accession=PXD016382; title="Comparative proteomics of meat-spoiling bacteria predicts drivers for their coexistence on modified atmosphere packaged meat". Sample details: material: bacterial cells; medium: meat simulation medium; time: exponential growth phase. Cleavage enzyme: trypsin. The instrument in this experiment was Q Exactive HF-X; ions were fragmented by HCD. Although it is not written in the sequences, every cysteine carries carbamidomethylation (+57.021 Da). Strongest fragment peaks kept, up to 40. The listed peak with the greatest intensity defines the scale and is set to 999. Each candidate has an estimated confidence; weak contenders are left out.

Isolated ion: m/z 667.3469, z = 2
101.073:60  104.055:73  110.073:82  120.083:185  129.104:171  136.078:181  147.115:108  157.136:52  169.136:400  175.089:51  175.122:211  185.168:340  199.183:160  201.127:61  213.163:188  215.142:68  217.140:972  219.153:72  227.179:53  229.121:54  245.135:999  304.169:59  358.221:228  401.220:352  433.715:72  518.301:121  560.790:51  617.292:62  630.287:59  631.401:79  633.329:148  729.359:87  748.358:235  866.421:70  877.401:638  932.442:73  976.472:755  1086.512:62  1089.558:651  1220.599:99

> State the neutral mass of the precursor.
1332.679 Da = 2 × (m/z − 1.00728).

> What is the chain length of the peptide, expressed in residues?
The peptide is 11 residues long.

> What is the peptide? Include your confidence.
IMIVEDDETIR
P(correct): 99%

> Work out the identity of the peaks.
b2	245.135
a2	217.140
y8	976.472
y9	1089.558
y7	877.401
internal IV-CO	185.168
y6	748.358
b3	358.221
y1	175.122
internal IV	213.163
y5	633.329
y4	518.301
y10	1220.599
imm(M)	104.055
internal TI	215.142
internal VE-CO	201.127
internal VE	229.121

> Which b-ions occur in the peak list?
b2 and b3.